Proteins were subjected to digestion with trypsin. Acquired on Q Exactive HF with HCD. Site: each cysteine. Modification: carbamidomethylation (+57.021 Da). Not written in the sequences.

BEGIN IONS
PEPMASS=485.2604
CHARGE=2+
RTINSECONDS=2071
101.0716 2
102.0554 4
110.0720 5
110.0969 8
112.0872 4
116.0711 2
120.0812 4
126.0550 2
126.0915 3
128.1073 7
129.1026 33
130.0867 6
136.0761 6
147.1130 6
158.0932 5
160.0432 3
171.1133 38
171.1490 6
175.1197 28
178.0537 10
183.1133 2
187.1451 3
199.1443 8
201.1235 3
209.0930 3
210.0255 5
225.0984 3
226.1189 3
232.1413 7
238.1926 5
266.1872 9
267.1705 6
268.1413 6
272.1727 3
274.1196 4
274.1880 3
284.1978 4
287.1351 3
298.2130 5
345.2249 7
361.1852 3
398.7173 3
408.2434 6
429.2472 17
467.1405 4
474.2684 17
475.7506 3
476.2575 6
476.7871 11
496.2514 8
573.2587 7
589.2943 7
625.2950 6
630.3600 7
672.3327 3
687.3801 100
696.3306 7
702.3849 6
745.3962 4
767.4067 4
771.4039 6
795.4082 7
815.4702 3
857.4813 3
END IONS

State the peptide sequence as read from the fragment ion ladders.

From precursor m/z 485.2604 and charge 2+, the neutral mass comes to 968.506 Da.

The y series is read from the C-terminus and starts from water plus a proton (19.018):
y1 175.1197: +156.1019 = R
y2 274.1880: +99.0683 = V
y3 345.2249: +71.0369 = A
y4 474.2684: +129.0435 = E
y5 589.2943: +115.0259 = D
y6 702.3849: +113.0906 = L/I
From the final y ion to the full peptide (MH+): 267.13 = a gap, left open

b ions in order from the N-terminus, measured from a proton (1.007):
b 268.1413: +267.1340 = a gap, left open
b 496.2514: +228.1101 = tentatively D + L/I, or E + V, or M + P, order unknown
b 625.2950: +129.0436 = E
b 696.3306: +71.0356 = A
b 795.4082: +99.0776 = V
Subtracting water and the last b ion from MH+: 156.09 = R

Together the steps give [gap 267.1340]LDEAVR, with each open stretch written as its mass. L is written for L/I.

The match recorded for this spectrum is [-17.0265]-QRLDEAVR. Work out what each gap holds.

[-17.0265]-QR accounts for the 267.1340 gap (calc. 267.133).
Total: 968.504 Da calculated, 968.506 Da from the precursor.

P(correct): 99%
Peak assignments:
  101.0716 immonium Q
  102.0554 immonium E
  112.0872 immonium R-NH3
  158.0932 y1-NH3+
  175.1197 y1+
  268.1413 b2+
  274.1880 y2+
  345.2249 y3+
  474.2684 y4+
  476.2575 parent-H2O++
  496.2514 b4+
  589.2943 y5+
  625.2950 b5+
  696.3306 b6+
  702.3849 y6+
  767.4067 a7+
  795.4082 b7+